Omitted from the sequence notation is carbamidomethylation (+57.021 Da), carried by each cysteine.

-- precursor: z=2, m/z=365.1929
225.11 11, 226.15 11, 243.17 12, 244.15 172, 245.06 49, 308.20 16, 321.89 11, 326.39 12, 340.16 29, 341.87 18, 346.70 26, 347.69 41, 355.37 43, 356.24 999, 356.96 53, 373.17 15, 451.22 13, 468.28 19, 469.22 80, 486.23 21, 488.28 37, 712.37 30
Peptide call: DGAELPK
ID confidence: very likely
Modifications: none
Molecular formula: C31H52N8O12
Share of listed intensity explained: 76%
Bonds covered: 1 of 6
From protein: NF-kappa-B inhibitor-interacting Ras-like protein 2 (Nkiras2, Q9CR56)
Organism: Mus musculus
Measured neutral mass: 728.371 Da
Order not shown by the fragments: D1-E4, L5-K7
Explained peaks: b4 (373.17) | y3-NH3 (340.16) | y4-NH3 (469.22) | y2 or b3 (244.15) | precursor-H2O²⁺ (356.24)

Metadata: The sample was prepared from Mus musculus. The study identifies proteins that associate with PDZD8 in mouse Neuro2A cells. FLAG-PDZD8 complexes were purified from cells stably expressing FLAG-PDZD8 or an empty control vector and analysed by shotgun proteomics; peptides found in the control were subtracted from those in the FLAG-PDZD8 pull-down. The sample: strain: Neuro2A; material: cells; extract: anti-FLAG immunoprecipitate, SDS-PAGE. Enzyme used for proteolysis: trypsin. The measurements were made on LTQ Orbitrap. Low-resolution MS/MS; allow 0.5 m/z on fragment masses.